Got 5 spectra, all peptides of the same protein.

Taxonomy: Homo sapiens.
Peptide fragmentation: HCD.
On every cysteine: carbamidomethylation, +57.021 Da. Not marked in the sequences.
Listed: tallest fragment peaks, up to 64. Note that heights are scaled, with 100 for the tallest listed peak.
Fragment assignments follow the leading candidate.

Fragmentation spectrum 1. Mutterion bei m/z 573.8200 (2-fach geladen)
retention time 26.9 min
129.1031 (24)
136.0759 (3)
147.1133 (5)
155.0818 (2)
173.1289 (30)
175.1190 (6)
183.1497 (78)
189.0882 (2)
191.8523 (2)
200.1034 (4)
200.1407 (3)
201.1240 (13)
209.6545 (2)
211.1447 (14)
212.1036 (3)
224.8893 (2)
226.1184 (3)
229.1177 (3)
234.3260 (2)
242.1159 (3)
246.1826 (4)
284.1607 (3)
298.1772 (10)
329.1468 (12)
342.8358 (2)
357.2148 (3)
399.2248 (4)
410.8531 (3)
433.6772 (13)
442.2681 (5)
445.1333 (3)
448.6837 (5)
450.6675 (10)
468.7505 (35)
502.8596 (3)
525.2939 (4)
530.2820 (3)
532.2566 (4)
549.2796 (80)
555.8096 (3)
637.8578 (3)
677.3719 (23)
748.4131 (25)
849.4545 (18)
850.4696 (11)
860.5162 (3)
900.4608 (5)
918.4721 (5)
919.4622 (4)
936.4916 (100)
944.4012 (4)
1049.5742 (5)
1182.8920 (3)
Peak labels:
175.1190 y1 +R
549.2796 y4 +PNY
677.3719 y5 +K
748.4131 y6 +A
849.4545 y7 +T
936.4916 y8 +S
468.7505 y8^2+
1049.5742 y9 +I
525.2939 y9^2+
211.1447 b2 +PI
298.1772 b3 +S
399.2248 b4 +T
532.2566 y4-17
919.4622 y8-17
183.1497 a2
173.1289 IS-28 internal
189.0882 ST internal
200.1407 AK internal
201.1240 IS internal
212.1036 PN internal
136.0759 immonium Y
Suggested sequence: PISTAKPNYR
Match confidence: confident, 99%
Close rivals: none

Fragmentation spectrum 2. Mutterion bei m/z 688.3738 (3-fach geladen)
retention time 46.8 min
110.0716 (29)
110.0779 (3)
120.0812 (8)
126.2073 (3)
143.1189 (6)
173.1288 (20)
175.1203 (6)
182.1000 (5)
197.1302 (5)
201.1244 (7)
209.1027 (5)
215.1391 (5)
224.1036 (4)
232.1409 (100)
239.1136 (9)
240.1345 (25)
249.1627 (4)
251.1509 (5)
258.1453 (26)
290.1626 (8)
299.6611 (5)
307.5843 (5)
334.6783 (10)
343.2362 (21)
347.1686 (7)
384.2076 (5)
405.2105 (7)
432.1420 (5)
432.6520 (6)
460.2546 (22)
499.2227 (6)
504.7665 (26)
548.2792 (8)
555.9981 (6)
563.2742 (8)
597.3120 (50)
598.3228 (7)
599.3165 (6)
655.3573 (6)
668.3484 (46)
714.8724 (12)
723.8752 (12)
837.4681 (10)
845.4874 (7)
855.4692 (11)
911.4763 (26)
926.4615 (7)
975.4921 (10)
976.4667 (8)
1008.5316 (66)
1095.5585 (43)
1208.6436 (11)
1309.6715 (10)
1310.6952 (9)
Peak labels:
175.1203 y1 +R
232.1409 y2 +G
347.1686 y3 +D
460.2546 y4 +L
597.3120 y5 +H
668.3484 y6 +A
334.6783 y6^2+
384.2076 y7^2+ +V
911.4763 y9 +GS
1008.5316 y10 +P
504.7665 y10^2+
1095.5585 y11 +S
548.2792 y11^2+
1208.6436 y12 +L
1309.6715 y13 +T
655.3573 y13^2+
723.8752 y14^2+ +H
201.1244 b2 +IS
258.1453 b3 +G
855.4692 b8
714.8724 y14-18^2+
240.1345 b3-18
837.4681 b8-18
173.1288 a2
197.1302 TL-18 internal
209.1027 AH internal
215.1391 TL internal
239.1136 HT internal
251.1509 HL internal
110.0716 immonium H
120.0812 immonium F
Suggested sequence: ISGIFVHTLSPGSVAHLDGR
Match confidence: confident, 99%
Close rivals: none

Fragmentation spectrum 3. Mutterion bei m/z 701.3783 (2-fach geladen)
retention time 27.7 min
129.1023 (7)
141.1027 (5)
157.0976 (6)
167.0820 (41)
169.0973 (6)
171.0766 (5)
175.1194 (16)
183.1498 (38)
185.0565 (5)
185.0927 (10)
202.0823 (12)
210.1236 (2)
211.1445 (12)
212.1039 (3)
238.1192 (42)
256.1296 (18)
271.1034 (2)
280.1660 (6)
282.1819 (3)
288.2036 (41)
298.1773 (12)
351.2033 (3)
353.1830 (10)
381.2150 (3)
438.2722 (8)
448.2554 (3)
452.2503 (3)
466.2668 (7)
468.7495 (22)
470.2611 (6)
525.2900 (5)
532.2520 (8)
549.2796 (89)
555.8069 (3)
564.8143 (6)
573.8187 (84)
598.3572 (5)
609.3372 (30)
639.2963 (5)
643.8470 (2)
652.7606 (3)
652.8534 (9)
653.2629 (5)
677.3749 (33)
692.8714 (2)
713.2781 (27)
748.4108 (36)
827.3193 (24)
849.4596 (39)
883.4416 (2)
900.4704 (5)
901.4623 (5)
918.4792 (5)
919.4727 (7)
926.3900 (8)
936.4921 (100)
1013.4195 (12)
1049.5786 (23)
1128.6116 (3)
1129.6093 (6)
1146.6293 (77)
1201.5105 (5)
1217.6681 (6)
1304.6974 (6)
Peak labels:
175.1194 y1 +R
549.2796 y4 +PNY
677.3749 y5 +K
748.4108 y6 +A
849.4596 y7 +T
936.4921 y8 +S
468.7495 y8^2+
1049.5786 y9 +I
525.2900 y9^2+
1146.6293 y10 +P
573.8187 y10^2+
1217.6681 y11 +A
609.3372 y11^2+
1304.6974 y12 +S
652.8534 y12^2+
185.0927 b2 +PS
256.1296 b3 +A
353.1830 b4 +P
466.2668 b5 +I
532.2520 y4-17
918.4792 y8-18
919.4727 y8-17
1128.6116 y10-18
1129.6093 y10-17
564.8143 y10-18^2+
643.8470 y12-18^2+
167.0820 b2-18
238.1192 b3-18
448.2554 b5-18
157.0976 a2
438.2722 a5
692.8714 precursor-17^2+
141.1027 AP-28 internal
169.0973 AP internal
183.1498 PI-28 internal
211.1445 PI internal
212.1039 PN internal
280.1660 PIS-18 internal
282.1819 API internal
298.1773 PIS internal
470.2611 PISTA internal
598.3572 PISTAK internal
Suggested sequence: PSAPISTAKPNYR
Match confidence: confident, 99%
Close rivals: none

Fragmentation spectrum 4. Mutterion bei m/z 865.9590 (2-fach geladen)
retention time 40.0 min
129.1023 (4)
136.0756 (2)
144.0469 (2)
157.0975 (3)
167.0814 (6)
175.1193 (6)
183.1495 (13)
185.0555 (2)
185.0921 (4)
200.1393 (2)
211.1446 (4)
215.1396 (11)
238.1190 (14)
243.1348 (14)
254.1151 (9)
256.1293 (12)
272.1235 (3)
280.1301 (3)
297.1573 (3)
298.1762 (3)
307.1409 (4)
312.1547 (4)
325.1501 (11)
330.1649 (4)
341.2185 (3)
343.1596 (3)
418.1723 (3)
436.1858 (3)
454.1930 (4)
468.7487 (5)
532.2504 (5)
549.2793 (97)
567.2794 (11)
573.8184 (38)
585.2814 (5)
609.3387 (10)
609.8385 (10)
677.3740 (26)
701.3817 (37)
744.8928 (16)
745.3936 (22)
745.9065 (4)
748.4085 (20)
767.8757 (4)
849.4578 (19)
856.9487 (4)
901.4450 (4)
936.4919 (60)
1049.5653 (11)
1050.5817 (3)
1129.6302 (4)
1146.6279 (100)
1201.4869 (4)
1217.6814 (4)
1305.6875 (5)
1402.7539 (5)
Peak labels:
175.1193 y1 +R
549.2793 y4 +PNY
677.3740 y5 +K
748.4085 y6 +A
849.4578 y7 +T
936.4919 y8 +S
468.7487 y8^2+
1049.5653 y9 +I
1146.6279 y10 +P
573.8184 y10^2+
1217.6814 y11 +A
609.3387 y11^2+
701.3817 y13^2+ +PS
744.8928 y14^2+ +S
243.1348 b2 +LE
330.1649 b3 +S
585.2814 b6 +PSA
532.2504 y4-17
312.1547 b3-18
567.2794 b6-18
215.1396 a2
856.9487 precursor-18^2+
157.0975 SP-28 internal
167.0814 SP-18 internal
183.1495 PI-28 internal
185.0921 SP internal
200.1393 AK internal
211.1446 PI internal
238.1190 PSA-18 internal
254.1151 SPS-18 internal
256.1293 PSA internal
272.1235 SPS internal
298.1762 PIS internal
343.1596 SPSA internal
136.0756 immonium Y
609.8385 y11^2+ M+1
745.3936 y14^2+ M+1
Suggested sequence: LESPSAPISTAKPNYR
Match confidence: confident, 99%
Close rivals: none

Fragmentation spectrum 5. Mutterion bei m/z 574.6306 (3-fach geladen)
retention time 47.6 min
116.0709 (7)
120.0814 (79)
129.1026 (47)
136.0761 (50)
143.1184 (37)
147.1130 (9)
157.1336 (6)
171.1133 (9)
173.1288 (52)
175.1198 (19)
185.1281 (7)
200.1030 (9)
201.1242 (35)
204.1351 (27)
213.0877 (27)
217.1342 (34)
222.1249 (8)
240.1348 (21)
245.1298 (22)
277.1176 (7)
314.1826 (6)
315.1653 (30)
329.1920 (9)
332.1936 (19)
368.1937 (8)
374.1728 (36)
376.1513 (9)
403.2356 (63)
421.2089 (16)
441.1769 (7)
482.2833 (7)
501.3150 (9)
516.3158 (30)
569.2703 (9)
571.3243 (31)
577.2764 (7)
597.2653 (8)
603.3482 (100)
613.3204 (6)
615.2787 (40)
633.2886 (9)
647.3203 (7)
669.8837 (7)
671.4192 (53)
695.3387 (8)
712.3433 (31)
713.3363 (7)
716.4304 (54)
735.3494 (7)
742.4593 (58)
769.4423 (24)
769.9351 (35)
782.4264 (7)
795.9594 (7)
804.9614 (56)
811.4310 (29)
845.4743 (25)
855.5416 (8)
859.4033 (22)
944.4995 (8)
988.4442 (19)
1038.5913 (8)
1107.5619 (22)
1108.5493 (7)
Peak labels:
147.1130 y1 +K
204.1351 y2 +G
332.1936 y3 +Q
516.3158 y5 +LA
603.3482 y6 +S
716.4304 y7 +I
845.4743 y8 +E
421.2089 b3 +EKY
633.2886 b5 +PD
129.1026 y1-18
314.1826 y3-18
315.1653 y3-17
240.1348 b2-18
615.2787 b5-18
859.4033 b7-18
988.4442 b8-18
157.1336 LA-28 internal
173.1288 IS-28 internal
185.1281 LA internal
200.1030 AQ internal
201.1242 IS internal
213.0877 PD internal
217.1342 PF-28 internal
245.1298 PF internal
277.1176 FE internal
374.1728 PFE internal
376.1513 YPD internal
120.0814 immonium F
136.0761 immonium Y
Suggested sequence: EKYPDPFEISLAQGK
Match confidence: confident, 99%
Close rivals: none

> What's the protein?
Pro-interleukin-16 (IL16, Q14005).

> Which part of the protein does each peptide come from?
EKYPDPFEISLAQGK (39-53), LESPSAPISTAKPNYR (336-351), PSAPISTAKPNYR (339-351), PISTAKPNYR (342-351), ISGIFVHTLSPGSVAHLDGR (379-398).

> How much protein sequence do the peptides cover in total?
Together they cover 51 out of 1332 residues (4%).